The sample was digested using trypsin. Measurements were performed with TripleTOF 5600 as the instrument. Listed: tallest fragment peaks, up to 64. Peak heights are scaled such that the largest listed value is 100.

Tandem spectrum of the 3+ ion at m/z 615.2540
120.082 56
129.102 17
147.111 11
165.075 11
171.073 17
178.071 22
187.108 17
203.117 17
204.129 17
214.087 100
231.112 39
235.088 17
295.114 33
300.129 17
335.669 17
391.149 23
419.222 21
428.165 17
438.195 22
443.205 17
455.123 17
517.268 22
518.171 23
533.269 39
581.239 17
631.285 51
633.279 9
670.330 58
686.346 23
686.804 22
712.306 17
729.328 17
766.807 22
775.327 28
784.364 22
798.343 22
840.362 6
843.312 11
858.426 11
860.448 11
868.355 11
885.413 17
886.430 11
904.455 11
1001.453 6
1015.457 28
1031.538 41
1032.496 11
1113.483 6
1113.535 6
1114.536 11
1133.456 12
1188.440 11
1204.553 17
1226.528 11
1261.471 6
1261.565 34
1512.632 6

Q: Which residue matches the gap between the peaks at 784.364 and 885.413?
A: Difference 101.049, in line with threonine (T) (residue mass 101.048).

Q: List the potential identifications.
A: FM(ox)C(cam)QGGDFTNHNGTGGK
Estimated probability: 99%
Alternatives: none found

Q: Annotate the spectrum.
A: 120.082 = imm. F, 129.102 = y1-H2O, 147.111 = y1, 187.108 = y2-NH3, 231.112 = b2-CH4SO, 295.114 = b2, 335.669 = y7^2, 419.222 = y5, 443.205 = y9^2, 533.269 = y6, 631.285 = y13^2, 670.330 = y7, 686.804 = y14-NH3^2, 766.807 = y15-NH3^2, 775.327 = y15^2, 784.364 = y8, 885.413 = y9, 1015.457 = y10-NH3, 1032.496 = y10, 1204.553 = y12, 1261.565 = y13

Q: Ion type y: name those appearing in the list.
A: y1, y5, y6, y7, y8, y9, y10, y12, y13 and y15.